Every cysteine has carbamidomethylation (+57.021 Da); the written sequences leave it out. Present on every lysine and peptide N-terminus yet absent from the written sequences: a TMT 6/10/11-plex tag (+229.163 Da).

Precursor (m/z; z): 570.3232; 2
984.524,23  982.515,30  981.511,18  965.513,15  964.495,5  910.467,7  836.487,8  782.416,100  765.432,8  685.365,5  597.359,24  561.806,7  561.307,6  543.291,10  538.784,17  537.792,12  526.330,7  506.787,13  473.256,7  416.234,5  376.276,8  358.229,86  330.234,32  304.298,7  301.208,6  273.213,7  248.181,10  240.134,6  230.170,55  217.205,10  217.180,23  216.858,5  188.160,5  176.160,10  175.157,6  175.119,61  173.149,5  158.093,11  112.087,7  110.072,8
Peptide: QPAAPAAER
Confidence: confident, 99%
PTMs: only the fixed ones; Formula: C46[13C]4H83N14[15N]O15; Precursor error: +1.8 ppm; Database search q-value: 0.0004; Residues whose order the peaks leave open: P5-A6
Peak identities: y1 175.119 | y5 543.291 | y7 685.365 | y8 782.416 | b1 358.229 | b4 597.359 | b6 765.432 | b7 836.487 | b8 965.513 | y1-NH3 158.093 | a1 330.234 | p-H2O^2+ 561.307 | p-NH3^2+ 561.806 | internal PAA 240.134 | imm. R-NH3 112.087 | tag ion 230.170

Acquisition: The sample was taken from Rattus norvegicus. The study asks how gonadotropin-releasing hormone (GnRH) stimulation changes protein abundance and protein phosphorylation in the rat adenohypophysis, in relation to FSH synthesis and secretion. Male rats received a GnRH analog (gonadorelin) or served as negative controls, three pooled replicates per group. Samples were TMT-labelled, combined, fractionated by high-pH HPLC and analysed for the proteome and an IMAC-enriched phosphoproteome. The sample: material: adenohypophysis; multiplexed conditions: negative control and GnRH (gonadorelin) treated. The enzyme used for digestion was trypsin. MS2 spectra: HCD, acquired on Q Exactive HF.